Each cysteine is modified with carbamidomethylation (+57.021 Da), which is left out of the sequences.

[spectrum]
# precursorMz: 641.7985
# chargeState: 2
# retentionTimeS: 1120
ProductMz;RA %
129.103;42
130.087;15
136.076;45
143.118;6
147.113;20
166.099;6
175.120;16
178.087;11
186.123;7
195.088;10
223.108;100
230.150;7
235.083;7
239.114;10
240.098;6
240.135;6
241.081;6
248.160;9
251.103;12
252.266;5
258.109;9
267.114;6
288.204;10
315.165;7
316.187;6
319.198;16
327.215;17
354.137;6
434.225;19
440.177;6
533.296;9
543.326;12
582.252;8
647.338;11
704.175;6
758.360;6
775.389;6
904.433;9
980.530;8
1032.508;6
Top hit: SYQEQNVDATK
How sure: very strong, 99%
Modifications: none
Theoretical neutral mass: 1281.5837 Da
Bond coverage: 9 of 10
Precursor neutral mass: 1281.582 Da
Marked peaks: y1 (147.113) | y2 (248.160) | y3 (319.198) | y4 (434.225) | y5 (533.296) | y6 (647.338) | y7 (775.389) | y8 (904.433) | y9 (1032.508) | b2 (251.103) | y1-H2O (129.103) | y1-NH3 (130.087) | y2-H2O (230.150) | y6-H2O^2 (315.165) | y7-NH3 (758.360) | a2 (223.108) | internal QE-H2O (240.098) | internal QE (258.109) | immonium Y (136.076)

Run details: Species in the dataset: Candida albicans and Proteus mirabilis HI4320. The sample: strain: HI4320; medium: KBM cell culture medium; treatment: none (unconditioned medium); time: 5 h. Proteolysis: trypsin. Source instrument: Q Exactive HF.